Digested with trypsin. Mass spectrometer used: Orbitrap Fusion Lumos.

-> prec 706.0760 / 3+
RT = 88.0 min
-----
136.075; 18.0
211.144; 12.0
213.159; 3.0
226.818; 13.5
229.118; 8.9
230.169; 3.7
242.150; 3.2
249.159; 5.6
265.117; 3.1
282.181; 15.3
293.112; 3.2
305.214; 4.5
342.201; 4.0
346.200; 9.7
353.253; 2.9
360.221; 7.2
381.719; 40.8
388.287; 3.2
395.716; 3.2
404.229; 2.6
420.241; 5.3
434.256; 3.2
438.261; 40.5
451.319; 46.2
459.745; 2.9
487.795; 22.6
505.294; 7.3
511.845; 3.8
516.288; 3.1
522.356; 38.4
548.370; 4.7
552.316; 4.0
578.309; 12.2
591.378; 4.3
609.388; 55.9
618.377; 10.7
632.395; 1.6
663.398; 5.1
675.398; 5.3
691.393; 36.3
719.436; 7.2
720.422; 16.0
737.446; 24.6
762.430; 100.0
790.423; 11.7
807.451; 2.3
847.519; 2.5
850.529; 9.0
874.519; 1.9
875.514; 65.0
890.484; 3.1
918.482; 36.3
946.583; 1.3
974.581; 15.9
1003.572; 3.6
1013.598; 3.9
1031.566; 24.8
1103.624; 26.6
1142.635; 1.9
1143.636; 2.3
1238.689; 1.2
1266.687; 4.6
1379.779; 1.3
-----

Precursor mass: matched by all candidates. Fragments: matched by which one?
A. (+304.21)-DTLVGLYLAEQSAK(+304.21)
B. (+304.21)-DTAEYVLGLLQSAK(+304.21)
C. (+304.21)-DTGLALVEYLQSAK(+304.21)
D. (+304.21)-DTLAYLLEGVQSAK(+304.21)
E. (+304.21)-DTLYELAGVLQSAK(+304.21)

Answer: C
Number of matched b and y ions: 6 for A, 8 for B, 16 for C, 6 for D and 8 for E.

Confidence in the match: confident, 99%
Peak identities: y1 (451.319), y2 (522.356), y3 (609.388), y4 (737.446), y5 (850.529), y6 (1013.598), y7 (1142.635), b1 (420.241), b3 (578.309), b4 (691.393), b5 (762.430), b6 (875.514), b7 (974.581), b8 (1103.624), b9 (1266.687), b10 (1379.779), y3-H2O (591.378), y4-H2O (719.436), y4-NH3 (720.422), y4-H2O++ (360.221), a4 (663.398), a6 (847.519), a7 (946.583), a9 (1238.689), LV internal (213.159), VE internal (229.118), LQ internal (242.150), EY-CO internal (265.117), EY internal (293.112), LVE internal (342.201), immonium Y (136.075), whole tag (305.214), y7 isotope (1143.636)